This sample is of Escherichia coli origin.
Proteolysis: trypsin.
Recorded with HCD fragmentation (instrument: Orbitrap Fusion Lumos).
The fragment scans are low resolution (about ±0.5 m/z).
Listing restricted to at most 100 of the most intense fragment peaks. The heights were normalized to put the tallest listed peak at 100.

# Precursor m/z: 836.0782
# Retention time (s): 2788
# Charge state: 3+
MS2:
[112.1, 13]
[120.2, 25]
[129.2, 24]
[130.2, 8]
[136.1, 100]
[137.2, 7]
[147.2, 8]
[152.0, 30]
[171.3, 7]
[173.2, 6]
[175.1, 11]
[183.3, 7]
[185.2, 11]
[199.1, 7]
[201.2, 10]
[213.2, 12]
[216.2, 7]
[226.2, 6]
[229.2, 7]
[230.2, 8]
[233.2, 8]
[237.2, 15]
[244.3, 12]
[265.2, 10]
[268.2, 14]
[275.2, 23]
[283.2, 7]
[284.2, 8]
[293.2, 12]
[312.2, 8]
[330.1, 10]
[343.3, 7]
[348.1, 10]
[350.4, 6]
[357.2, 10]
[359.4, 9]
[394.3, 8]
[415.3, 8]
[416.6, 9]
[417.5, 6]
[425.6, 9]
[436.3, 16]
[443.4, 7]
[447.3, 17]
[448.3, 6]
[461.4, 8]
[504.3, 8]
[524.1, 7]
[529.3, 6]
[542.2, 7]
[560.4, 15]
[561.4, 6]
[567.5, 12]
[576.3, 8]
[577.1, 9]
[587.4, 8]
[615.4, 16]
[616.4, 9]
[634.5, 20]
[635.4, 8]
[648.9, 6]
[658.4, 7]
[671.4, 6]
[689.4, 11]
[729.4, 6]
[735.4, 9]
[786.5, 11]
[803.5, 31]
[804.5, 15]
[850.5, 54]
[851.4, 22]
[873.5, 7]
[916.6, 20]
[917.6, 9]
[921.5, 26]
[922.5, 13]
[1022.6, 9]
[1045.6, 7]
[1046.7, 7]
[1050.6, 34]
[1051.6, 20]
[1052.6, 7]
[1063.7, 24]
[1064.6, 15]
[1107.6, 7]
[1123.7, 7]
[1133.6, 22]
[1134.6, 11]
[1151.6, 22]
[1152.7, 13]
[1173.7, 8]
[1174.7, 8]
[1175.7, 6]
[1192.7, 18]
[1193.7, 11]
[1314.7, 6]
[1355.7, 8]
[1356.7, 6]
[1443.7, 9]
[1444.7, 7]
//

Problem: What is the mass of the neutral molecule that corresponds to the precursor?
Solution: The expression (m/z − 1.00728) × 3 evaluates to 2505.213 Da.

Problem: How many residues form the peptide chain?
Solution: 22 amino acid residues.

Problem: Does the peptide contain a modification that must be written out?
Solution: Yes, this peptide has cyclisation to pyroglutamate on the N-terminus.

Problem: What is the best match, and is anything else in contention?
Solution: (pyro)-QRPAPTTDAETYEFINELGDKK
How sure: very high
Next best: none in contention

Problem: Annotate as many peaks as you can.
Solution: b1 = 112.1, Imm-F = 120.2, y1-H2O = 129.2, Imm-Y = 136.1, y1 = 147.2, b3^2 = 183.3, b2 = 268.2, y2 = 275.2, b4 = 436.3, y4 = 447.3, y4 iso1 = 448.3, b9^2 = 461.4, y5 = 560.4, y5 iso1 = 561.4, b11-H2O^2 = 567.5, b11^2 = 576.3, b6 = 634.5, b6 iso1 = 635.4, b12-H2O^2 = 648.9, y6-H2O = 671.4, y6 = 689.4, b7 = 735.4, y7-NH3 = 786.5, y7 = 803.5, y7 iso1 = 804.5, b8 = 850.5, b8 iso1 = 851.4, y8 = 916.6, y8 iso1 = 917.6, b9 = 921.5, b9 iso1 = 922.5, a10 = 1022.6, y9-H2O = 1045.6, b10 = 1050.6, b10 iso1 = 1051.6, y9 = 1063.7, y9 iso1 = 1064.6, b20-H2O^2 = 1107.6, b11-H2O = 1133.6, b11-H2O iso1 = 1134.6, b11 = 1151.6, b11 iso1 = 1152.7, y10-H2O = 1174.7, y10 = 1192.7, y10 iso1 = 1193.7, b12 = 1314.7, y11 = 1355.7, y11 iso1 = 1356.7, b13 = 1443.7, b13 iso1 = 1444.7

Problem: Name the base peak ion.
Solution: At m/z 136.1 the ion is Imm-Y, which denotes the immonium ion of tyrosine.

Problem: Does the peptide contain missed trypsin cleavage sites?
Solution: The number of missed sites is 1: after K21.